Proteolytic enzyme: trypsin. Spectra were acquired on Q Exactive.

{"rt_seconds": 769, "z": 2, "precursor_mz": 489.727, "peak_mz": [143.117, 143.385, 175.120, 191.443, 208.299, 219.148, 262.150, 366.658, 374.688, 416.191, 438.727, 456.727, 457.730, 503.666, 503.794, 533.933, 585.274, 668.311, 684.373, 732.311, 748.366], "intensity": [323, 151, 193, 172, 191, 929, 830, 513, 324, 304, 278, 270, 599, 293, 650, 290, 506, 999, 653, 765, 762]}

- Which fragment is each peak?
  175.12 y1 +R, 262.15 y2 +S, 585.27 y5 +AHD, 732.31 y6 +M(+15.99), 366.66 y6^2, 416.19 y7^2 +V, 668.31 y6-CH4SO, 219.15 a2, 457.73 parent-CH4SO^2

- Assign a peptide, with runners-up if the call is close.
  FVM(+15.99)AHDSR
Chance of being right: 99%

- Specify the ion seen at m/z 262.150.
  Ion y2 is the peak at m/z 262.150: the last 2 residues (SR), charge 1+.

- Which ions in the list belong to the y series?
  y1, y2, y5, y6 and y7.

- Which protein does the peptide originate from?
  Autophagy-related protein 18a (ATG18A, Q93VB2), residues 243 to 250; the same sequence is also encoded elsewhere (other genes: 2).